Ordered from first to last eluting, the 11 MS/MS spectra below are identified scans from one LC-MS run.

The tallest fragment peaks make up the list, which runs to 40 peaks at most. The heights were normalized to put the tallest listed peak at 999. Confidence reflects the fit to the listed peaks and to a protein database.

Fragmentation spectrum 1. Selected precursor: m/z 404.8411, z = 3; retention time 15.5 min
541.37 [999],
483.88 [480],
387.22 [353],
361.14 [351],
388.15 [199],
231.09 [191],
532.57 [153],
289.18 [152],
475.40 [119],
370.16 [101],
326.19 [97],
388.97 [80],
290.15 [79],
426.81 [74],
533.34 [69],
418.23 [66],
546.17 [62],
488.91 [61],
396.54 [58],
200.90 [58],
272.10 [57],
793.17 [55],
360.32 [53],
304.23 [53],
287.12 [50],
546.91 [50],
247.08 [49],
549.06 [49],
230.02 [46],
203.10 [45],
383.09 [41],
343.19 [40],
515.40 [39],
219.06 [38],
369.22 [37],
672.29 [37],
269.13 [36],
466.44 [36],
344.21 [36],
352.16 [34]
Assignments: y8++ (541.37) | y7++ (483.88) | b3 (361.14) | y8-H2O++ or y8-NH3++ (532.57) | y2 (289.18) | y6++ (426.81) | y3 (418.23) | b2 (247.08) | b3-H2O (343.19) | a2 (219.06)
Peptide: MDNYRDENR
Posterior probability: 0.99
Modifications: none | Monoisotopic mass: 1211.4989 Da | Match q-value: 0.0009 | Protein: Serine protease Do-like HtrA (htrA, O34358) | Protein positions: 1-9 | Precursor neutral mass: 1211.501 Da

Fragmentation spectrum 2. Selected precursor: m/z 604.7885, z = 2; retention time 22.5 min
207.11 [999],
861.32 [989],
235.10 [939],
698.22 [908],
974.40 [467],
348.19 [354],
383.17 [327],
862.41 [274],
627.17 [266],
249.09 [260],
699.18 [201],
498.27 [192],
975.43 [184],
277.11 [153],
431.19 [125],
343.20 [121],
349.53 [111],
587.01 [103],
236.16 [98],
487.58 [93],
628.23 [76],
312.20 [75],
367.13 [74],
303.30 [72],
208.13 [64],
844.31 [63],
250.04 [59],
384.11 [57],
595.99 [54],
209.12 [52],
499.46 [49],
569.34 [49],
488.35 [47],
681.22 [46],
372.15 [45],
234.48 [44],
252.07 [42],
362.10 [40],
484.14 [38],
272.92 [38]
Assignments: a2 (207.11) | y7 (861.32) | b2 (235.10) | y6 (698.22) | y8 (974.40) | b3 (348.19) | y3 (383.17) | y7 isotope (862.41) | y5 (627.17) | y6 isotope (699.18) | y4 (498.27) | y8 isotope (975.43) | y7++ (431.19) | y6++ (349.53) | y8++ (487.58) | y5 isotope (628.23) | y2 (312.20) | y7-NH3 (844.31) | y3 isotope (384.11) | prec-H2O++ (595.99) | y4 isotope (499.46) | y9++ (569.34) | y6-NH3 (681.22)
Peptide: AYLYAEDAHR
Posterior probability: 0.99
Modifications: none | Monoisotopic mass: 1207.5622 Da | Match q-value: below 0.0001 | Protein: GTP pyrophosphokinase (relA, O54408) | Protein positions: 31-40 | Precursor neutral mass: 1207.562 Da

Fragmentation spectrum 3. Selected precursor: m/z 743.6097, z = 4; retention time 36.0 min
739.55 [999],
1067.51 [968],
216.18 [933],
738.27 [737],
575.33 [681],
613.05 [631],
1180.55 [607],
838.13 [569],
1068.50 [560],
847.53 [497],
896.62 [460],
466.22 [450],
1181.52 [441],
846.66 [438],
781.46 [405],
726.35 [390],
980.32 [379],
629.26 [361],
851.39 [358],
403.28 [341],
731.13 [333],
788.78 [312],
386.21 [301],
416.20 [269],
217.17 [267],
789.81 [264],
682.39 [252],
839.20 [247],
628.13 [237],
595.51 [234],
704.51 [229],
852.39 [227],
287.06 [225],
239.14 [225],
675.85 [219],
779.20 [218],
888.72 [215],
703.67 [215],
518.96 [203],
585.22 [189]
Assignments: y9 (1067.51) | b2 (216.18) | y6 (738.27) | y5 (575.33) | y10 (1180.55) | y9 isotope (1068.50) | b16++ (896.62) | y10 isotope (1181.52) | b15++ (846.66) | y8 or y17++ (980.32) | y7 (851.39) | y3 (403.28) | y7 isotope (852.39) | b3 (287.06) | b12++ (675.85)
Peptide: TNAGC[Carbamidomethyl]C[Carbamidomethyl]LHVHTVNNNVISELYGDQKK
Posterior probability: 0.90
Modifications: carbamidomethylation on C5 and carbamidomethylation on C6 | Monoisotopic mass: 2970.4076 Da | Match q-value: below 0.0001 | Protein: Methylthioribulose-1-phosphate dehydratase (mtnB, O31668) | Protein positions: 91-116 | Precursor neutral mass: 2970.410 Da

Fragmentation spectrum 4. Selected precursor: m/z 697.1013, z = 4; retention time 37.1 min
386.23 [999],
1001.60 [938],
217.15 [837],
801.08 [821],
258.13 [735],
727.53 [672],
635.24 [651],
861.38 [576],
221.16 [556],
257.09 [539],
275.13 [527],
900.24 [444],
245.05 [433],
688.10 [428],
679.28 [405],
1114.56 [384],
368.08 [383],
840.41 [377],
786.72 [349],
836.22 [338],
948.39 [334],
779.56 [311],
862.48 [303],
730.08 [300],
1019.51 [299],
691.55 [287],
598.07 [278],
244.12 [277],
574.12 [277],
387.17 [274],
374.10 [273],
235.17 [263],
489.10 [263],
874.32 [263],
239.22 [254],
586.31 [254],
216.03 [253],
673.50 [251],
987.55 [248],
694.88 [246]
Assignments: b3 (386.23) | y9 (1001.60) | y21+++ or y7 (801.08) | a2 (221.16) | y2-H2O (257.09) | y2 (275.13) | y16++ or y8 (900.24) | y10 (1114.56) | b3-H2O (368.08) | b13++ or y14++ (786.72) | y15++ or b14++ (836.22) | b18-H2O++ (1019.51) | b5 (598.07) | y5 (574.12) | b3 isotope (387.17) | b7 (874.32) | y4++ (239.22) | b8 (987.55)
Peptide: TFHPDM[Oxidation]EIKVEDNVLTVARPSDQK
Posterior probability: 0.99
Modifications: oxidation on M6 | Monoisotopic mass: 2784.3752 Da | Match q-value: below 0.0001 | Protein: Large ribosomal subunit protein uL6 (rplF, P46898) | Protein positions: 37-60 | Precursor neutral mass: 2784.376 Da

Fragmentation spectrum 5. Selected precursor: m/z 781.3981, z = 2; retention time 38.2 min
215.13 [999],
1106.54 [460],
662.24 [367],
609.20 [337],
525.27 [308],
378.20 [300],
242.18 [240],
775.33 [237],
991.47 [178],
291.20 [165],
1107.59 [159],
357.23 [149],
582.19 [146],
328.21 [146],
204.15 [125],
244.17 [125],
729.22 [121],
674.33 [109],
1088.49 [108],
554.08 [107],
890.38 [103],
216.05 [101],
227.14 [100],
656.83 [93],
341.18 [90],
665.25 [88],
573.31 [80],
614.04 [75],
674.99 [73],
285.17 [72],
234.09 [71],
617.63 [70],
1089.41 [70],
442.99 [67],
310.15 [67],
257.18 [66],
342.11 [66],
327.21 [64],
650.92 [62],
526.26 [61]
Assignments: b2 (215.13) | y10 (1106.54) | y6 (662.24) | y5 (525.27) | y4 (378.20) | y7 (775.33) | y9 (991.47) | y3 (291.20) | y10 isotope (1107.59) | b3 (328.21) | y2 (204.15) | y12++ (674.33) | y10-H2O (1088.49) | y10++ or b5-NH3 (554.08) | y8 (890.38) | b3-H2O (310.15) | y5 isotope (526.26)
Peptide: TLLQDTDLHFSSGK
Posterior probability: 0.99
Modifications: none | Monoisotopic mass: 1560.7784 Da | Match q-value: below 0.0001 | Protein: Probable peptide export ATP-binding protein YydI (yydI, Q45593) | Protein positions: 14-27 | Precursor neutral mass: 1560.782 Da

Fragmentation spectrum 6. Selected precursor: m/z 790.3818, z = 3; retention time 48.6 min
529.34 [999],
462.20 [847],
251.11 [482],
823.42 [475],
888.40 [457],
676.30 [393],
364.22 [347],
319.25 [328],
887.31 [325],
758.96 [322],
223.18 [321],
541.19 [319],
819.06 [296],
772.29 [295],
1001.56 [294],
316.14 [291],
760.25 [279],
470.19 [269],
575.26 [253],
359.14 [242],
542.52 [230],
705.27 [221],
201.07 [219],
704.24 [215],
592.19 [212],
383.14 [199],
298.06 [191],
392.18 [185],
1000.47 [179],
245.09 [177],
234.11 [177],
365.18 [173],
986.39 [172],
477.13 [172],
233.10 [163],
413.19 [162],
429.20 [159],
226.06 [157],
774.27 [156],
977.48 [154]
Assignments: y12++ (676.30) | y5 (541.19) | b3 (316.14) | y4 (470.19) | y10++ (575.26) | b2 (201.07) | y6 (704.24) | b3-H2O (298.06) | b9-H2O (1000.47) | y3 (413.19) | b4 (429.20) | b7-H2O (774.27)
Peptide: EADLILHLIDSSNEDYAGHEK
Posterior probability: 0.99
Modifications: none | Monoisotopic mass: 2368.1183 Da | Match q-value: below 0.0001 | Protein: GTPase HflX (hflX, P94478) | Protein positions: 279-299 | Precursor neutral mass: 2368.124 Da

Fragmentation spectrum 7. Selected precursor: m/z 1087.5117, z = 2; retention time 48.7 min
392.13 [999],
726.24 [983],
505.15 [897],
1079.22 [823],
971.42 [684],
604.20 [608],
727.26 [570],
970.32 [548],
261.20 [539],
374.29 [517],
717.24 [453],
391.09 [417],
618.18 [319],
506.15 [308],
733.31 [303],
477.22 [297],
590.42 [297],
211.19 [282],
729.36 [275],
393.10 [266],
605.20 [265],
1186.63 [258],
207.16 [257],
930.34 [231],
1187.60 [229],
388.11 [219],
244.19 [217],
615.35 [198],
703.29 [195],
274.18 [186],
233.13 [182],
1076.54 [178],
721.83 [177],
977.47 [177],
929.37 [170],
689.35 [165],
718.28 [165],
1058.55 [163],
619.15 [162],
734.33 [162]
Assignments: b6 (726.24) | b6 isotope (727.26) | b8 (970.32) | b3 (391.09) | y6 (733.31) | y10-H2O (1186.63) | a2 (207.16) | y10-H2O isotope (1187.60) | y2 (274.18) | y9-NH3 (1058.55) | y6 isotope (734.33)
Peptide: SFRGYDEDEVNEFLAQVR
Posterior probability: 0.90
Modifications: none | Monoisotopic mass: 2173.0076 Da | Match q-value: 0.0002 | Protein: Septum site-determining protein DivIVA (divIVA, P71021) | Protein positions: 16-33 | Precursor neutral mass: 2173.009 Da

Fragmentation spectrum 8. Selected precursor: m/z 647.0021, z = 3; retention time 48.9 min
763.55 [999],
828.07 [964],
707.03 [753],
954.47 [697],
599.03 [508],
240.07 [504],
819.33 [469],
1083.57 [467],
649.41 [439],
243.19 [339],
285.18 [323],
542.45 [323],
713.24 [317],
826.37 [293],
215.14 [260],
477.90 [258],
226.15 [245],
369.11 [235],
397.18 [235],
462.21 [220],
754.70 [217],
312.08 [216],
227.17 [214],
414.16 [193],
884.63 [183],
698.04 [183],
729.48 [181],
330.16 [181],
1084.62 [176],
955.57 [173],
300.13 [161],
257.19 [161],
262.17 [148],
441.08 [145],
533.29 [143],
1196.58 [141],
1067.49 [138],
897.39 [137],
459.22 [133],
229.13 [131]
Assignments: y14++ (763.55) | y15++ (828.07) | y13++ (707.03) | y9 (954.47) | y11++ (599.03) | y10 (1083.57) | y12++ (649.41) | b3 (285.18) | y10++ (542.45) | y6 (713.24) | y7 (826.37) | y9++ (477.90) | b4-NH3 (397.18) | y4 (462.21) | b4 (414.16) | y16++ (884.63) | y13-H2O++ (698.04) | y10 isotope (1084.62) | y9 isotope (955.57) | y5++ (300.13) | a3 (257.19) | y2 (262.17) | y10-H2O++ (533.29) | y11 (1196.58) | y8 (897.39)
Peptide: GNIELDTLEGALNHSISR
Posterior probability: 0.99
Modifications: none | Monoisotopic mass: 1937.9807 Da | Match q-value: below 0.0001 | Protein: Plipastatin synthase subunit A (ppsA, P39845) | Protein positions: 38-55 | Precursor neutral mass: 1937.984 Da

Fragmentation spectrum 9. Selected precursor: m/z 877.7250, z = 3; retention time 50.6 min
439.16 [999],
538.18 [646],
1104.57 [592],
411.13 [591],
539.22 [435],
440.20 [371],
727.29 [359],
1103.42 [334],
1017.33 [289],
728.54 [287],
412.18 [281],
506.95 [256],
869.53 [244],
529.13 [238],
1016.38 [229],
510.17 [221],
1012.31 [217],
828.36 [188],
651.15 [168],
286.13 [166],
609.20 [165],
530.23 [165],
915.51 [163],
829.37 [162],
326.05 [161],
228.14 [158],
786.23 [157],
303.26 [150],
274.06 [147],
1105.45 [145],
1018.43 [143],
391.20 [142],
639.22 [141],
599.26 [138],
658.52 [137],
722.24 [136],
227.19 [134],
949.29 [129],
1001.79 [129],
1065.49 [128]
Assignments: y4 (538.18) | y8++ (506.95) | y8 (1012.31) | b3 (286.13) | y7 (915.51) | y6 (786.23) | y3 (391.20) | y5 (639.22)
Peptide: EGVLC[Carbamidomethyl]LLSDSTNSENPEFTM[Oxidation]SER
Posterior probability: 0.90
Modifications: carbamidomethylation on C5 and oxidation on M20 | Monoisotopic mass: 2630.1476 Da | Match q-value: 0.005 | Protein: Ribonuclease J1 (rnjA, Q45493) | Protein positions: 187-209 | Precursor neutral mass: 2630.153 Da

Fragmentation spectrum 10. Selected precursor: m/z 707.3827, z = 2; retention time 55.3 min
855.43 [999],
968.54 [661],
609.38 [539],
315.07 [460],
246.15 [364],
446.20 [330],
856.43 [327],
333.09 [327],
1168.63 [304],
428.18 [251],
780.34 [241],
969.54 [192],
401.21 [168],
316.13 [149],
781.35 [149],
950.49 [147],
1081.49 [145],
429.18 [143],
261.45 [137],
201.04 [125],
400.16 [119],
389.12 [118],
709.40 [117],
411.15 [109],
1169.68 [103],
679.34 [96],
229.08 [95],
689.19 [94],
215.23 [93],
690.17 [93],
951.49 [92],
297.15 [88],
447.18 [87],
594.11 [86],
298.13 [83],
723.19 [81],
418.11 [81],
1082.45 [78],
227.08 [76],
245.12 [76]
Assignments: y7 (855.43) | y8 (968.54) | y5 (609.38) | b3-H2O (315.07) | b2 (246.15) | y4 or b4 (446.20) | y7 isotope (856.43) | b3 (333.09) | y10 (1168.63) | y8 isotope (969.54) | b8-H2O or y8-H2O (950.49) | y9 (1081.49) | y3 (389.12) | y10 isotope (1169.68) | b2-NH3 (229.08) | a4 (418.11) | y9 isotope (1082.45)
Peptide: MNSLLFVYGTLR
Posterior probability: 0.99
Modifications: none | Monoisotopic mass: 1412.7486 Da | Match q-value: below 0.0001 | Protein: Putative gamma-glutamylcyclotransferase YkqA (ykqA, P39759) | Protein positions: 1-12 | Precursor neutral mass: 1412.751 Da

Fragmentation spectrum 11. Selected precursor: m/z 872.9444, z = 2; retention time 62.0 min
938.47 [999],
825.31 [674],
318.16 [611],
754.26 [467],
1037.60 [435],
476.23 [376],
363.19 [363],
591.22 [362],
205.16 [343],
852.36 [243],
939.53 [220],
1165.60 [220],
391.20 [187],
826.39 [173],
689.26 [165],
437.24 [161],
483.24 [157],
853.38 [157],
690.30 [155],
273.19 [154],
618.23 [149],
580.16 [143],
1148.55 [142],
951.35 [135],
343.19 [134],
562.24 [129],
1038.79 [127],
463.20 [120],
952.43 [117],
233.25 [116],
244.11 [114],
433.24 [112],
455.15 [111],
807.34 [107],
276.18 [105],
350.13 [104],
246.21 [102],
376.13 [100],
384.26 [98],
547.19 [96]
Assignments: y8 (938.47) | y7 (825.31) | b3 (318.16) | y6 (754.26) | y9 (1037.60) | y4 (476.23) | y3 (363.19) | y5 (591.22) | b2 (205.16) | y8 isotope (939.53) | y10 (1165.60) | y7 isotope (826.39) | a4 (437.24) | b5 (580.16) | y10-NH3 (1148.55) | b5-H2O (562.24) | y9 isotope (1038.79) | b7 (807.34) | y2 (276.18)
Peptide: FGLFDQVLAYDLSEK
Posterior probability: 0.99
Modifications: none | Monoisotopic mass: 1743.8720 Da | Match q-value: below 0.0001 | Protein: Uncharacterized protein YqxJ (yqxJ, P24809) | Protein positions: 35-49 | Precursor neutral mass: 1743.874 Da

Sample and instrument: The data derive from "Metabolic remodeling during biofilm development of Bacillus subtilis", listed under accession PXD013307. The sample comes from Bacillus subtilis subsp. subtilis NCIB 3610 = ATCC 6051 = DSM 10. The peptides come from proteins digested with trypsin. Precursors were fragmented using HCD. Fragment m/z values are accurate only to about 0.5.